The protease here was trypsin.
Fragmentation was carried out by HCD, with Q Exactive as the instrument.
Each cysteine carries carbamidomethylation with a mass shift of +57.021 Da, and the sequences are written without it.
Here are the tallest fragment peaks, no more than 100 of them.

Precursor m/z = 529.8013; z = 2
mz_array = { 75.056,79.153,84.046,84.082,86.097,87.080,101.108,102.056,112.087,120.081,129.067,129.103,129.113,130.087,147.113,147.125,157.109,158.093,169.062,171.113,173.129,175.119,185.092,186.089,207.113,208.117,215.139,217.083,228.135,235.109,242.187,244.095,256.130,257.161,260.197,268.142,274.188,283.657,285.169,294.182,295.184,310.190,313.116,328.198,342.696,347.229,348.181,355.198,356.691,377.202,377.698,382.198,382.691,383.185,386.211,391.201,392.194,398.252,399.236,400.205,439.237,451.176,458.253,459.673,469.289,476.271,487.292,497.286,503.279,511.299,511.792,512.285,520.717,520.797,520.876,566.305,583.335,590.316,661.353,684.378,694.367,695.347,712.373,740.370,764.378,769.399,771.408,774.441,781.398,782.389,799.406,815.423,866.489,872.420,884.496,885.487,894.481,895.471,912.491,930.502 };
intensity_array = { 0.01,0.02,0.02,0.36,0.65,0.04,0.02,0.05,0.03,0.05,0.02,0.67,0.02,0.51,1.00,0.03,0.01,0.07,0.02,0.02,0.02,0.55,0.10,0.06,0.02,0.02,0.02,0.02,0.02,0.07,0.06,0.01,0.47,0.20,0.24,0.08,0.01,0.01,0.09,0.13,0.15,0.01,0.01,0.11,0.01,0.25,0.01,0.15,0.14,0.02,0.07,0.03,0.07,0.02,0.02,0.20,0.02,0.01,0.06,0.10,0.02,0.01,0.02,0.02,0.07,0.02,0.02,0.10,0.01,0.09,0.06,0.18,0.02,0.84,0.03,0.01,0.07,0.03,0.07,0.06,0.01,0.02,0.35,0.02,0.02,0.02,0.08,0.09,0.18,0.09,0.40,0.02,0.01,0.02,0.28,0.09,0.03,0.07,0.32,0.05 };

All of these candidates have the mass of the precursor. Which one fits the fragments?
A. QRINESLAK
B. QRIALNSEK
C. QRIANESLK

C, sequence QRIANESLK. Count the b and y ions that match: 7 for A, 8 for B and 16 for C.

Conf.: very strong
Interpreted peaks: 147.113 y1, 260.197 y2, 347.229 y3, 476.271 y4, 590.316 y5, 661.353 y6, 774.441 y7, 285.169 b2, 398.252 b3, 469.289 b4, 583.335 b5, 712.373 b6, 356.691 b6^2+, 799.406 b7, 400.205 b7^2+, 912.491 b8, 129.103 y1-H2O, 130.087 y1-NH3, 242.187 y2-H2O, 268.142 b2-NH3, 566.305 b5-NH3, 283.657 b5-NH3^2+, 694.367 b6-H2O, 695.347 b6-NH3, 348.181 b6-NH3^2+, 781.398 b7-H2O, 391.201 b7-H2O^2+, 894.481 b8-H2O, 895.471 b8-NH3, 684.378 a6, 771.408 a7, 884.496 a8, 520.797 parent-H2O^2+, 158.093 internal-AN-CO, 186.089 internal-AN, 217.083 internal-ES, 244.095 internal-NE, 84.046 immonium E-H2O, 84.082 immonium K-NH3, 86.097 immonium L/I, 101.108 immonium K, 102.056 immonium E, 112.087 immonium R-NH3, 129.113 immonium R